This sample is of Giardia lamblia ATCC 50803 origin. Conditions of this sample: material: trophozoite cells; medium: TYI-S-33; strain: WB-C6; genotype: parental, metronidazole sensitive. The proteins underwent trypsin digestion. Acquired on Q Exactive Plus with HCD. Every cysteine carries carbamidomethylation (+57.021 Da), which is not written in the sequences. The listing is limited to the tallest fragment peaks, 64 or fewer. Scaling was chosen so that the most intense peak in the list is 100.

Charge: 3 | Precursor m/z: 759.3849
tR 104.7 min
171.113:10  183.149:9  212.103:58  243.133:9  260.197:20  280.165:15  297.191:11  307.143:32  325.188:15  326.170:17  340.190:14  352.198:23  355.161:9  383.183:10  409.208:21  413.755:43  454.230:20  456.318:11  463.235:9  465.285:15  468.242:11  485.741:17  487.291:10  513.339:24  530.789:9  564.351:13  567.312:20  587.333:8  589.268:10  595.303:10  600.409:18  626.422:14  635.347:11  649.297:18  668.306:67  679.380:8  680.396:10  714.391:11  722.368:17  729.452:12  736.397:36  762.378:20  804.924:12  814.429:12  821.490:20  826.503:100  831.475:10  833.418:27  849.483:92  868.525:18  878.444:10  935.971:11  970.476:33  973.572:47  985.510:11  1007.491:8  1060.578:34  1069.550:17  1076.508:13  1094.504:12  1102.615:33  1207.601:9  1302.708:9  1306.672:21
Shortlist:
1) M[Oxidation]PD[Dehydrated]AVGVPIESIVHAIGEGVCK, likely
Neutral mass: 2275.133 Da
Ions assigned:
b7: 668.306
y9: 970.476
y2: 307.143
y8: 833.418
b13: 1306.672
y7: 762.378
y6: 649.297
y10: 1069.550
y9++: 485.741
b14++: 722.368
internal-PIE: 340.190
b11-H2O: 1076.508
b16++: 814.429
y15++: 804.924
b19++: 935.971
b20++: 985.510
b9: 878.444
b12: 1207.601
y4: 463.235
b10: 1007.491